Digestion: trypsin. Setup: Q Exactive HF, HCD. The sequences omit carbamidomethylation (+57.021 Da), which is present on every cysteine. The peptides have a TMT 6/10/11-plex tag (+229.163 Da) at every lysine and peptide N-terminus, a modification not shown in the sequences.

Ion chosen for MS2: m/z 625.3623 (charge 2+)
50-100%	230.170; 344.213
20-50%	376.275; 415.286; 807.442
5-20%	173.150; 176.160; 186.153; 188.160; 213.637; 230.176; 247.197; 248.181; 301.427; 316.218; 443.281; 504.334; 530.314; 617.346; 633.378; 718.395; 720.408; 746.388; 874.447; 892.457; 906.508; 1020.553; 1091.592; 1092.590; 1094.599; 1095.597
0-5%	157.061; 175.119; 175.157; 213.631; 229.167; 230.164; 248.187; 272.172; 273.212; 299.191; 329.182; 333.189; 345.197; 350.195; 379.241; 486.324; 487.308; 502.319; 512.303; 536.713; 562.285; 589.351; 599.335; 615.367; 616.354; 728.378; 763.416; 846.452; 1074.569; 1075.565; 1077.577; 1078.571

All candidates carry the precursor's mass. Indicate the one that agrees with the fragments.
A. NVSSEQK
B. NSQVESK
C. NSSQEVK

A fits best.

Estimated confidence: firm
Identified fragments: intact tag 230.170, a(1)+ 316.218, b(1)+ 344.213, y(1)+ 376.275, a(2)+ 415.286, b(2)+ 443.281, y(2)-H2O+ 486.324, y(2)-NH3+ 487.308, a(3)+ 502.319, y(2)+ 504.334, b(3)-H2O+ 512.303, b(3)+ 530.314, a(4)+ 589.351, b(4)-H2O+ 599.335, y(3)-H2O+ 615.367, p-H2O++ 616.354, b(4)+ 617.346, y(3)+ 633.378, a(5)+ 718.395, y(4)+ 720.408, b(5)-H2O+ 728.378, b(5)+ 746.388, y(5)+ 807.442, a(6)+ 846.452, b(6)+ 874.447, y(6)+ 906.508